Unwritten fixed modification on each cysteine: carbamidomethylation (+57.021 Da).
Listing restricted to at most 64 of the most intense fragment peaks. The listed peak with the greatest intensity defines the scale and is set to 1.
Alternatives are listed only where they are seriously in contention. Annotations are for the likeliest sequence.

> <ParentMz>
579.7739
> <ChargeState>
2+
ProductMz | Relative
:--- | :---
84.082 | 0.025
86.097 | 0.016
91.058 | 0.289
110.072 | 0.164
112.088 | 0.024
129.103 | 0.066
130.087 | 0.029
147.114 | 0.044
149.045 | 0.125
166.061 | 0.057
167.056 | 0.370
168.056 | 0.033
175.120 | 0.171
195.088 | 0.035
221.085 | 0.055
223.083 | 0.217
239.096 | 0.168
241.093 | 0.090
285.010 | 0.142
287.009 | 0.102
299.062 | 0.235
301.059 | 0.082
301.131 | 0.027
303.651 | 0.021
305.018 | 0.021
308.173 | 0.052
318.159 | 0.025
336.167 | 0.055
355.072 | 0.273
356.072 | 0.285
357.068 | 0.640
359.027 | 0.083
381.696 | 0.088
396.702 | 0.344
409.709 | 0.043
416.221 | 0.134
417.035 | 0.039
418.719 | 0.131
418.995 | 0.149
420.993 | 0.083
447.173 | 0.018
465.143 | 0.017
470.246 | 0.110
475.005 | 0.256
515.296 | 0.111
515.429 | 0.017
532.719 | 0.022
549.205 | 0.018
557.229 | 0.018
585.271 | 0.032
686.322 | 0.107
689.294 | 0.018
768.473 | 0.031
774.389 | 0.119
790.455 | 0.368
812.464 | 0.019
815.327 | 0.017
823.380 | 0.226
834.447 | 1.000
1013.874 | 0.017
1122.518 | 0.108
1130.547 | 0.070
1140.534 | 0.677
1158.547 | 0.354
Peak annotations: y1 at 175.12, y4 at 470.25, y5 at 585.27, y6 at 686.32, y7 at 823.38, b1 at 166.06, b2 at 223.08, b3 at 336.17, b6 at 689.29, b3-H2O at 318.16, a2 at 195.09, a3 at 308.17, parent at 1158.55, Imm-L/I at 86.10, Imm-H at 110.07, Imm-R-NH3 at 112.09
Peptide call: (fo)-HGLHTDASHR, 30%; something else, 70%

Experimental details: Sample: Enterobacter cloacae. Conditions of this sample: strain: ATCC 23355; material: cell lysate; extract: streptavidin enrichment of click-labelled proteins. Proteolysis was carried out with trypsin. Instrument: Q Exactive Plus. Peaks come from MaxQuant's processed lists, in which most multiply charged fragments are given as 1+.